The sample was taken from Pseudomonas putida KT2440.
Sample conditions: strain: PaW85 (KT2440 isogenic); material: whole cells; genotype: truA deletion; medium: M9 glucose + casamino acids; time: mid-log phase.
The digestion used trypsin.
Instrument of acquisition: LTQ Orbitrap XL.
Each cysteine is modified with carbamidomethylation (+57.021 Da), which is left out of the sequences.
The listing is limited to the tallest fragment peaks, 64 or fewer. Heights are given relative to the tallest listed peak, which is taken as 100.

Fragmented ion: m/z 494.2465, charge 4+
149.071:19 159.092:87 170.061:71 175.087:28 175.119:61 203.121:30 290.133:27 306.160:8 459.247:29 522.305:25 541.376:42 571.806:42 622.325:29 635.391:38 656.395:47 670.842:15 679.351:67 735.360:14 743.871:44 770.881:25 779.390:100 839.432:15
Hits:
1) WMVAENTFRPPWFHR, 99%
Mods: none
Chemical formula: C94H128N26O20S
Theoretical neutral mass: 1972.9519 Da
Precursor error: +2.5 ppm
Explained intensity: 64%
Cleavages seen: 8 of 14
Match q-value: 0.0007
From protein: Homogentisate 1,2-dioxygenase (hmgA, Q88E47)
Location: 318-332
Species: Pseudomonas putida
Observed mass: 1972.957 Da
Residues the ladder does not order: W1-V3, F8-R9, P10-W12, F13-H14
Fragment annotation: immonium W 159.09 | y1 175.12 | a2 290.13 | y3 459.25 | y8++ 571.81 | y9++ 622.33 | y10-NH3++ 670.84 | y10++ 679.35 | y11-NH3++ 735.36 | y11++ 743.87 | y12-NH3++ 770.88 | y12++ 779.39 | y6 839.43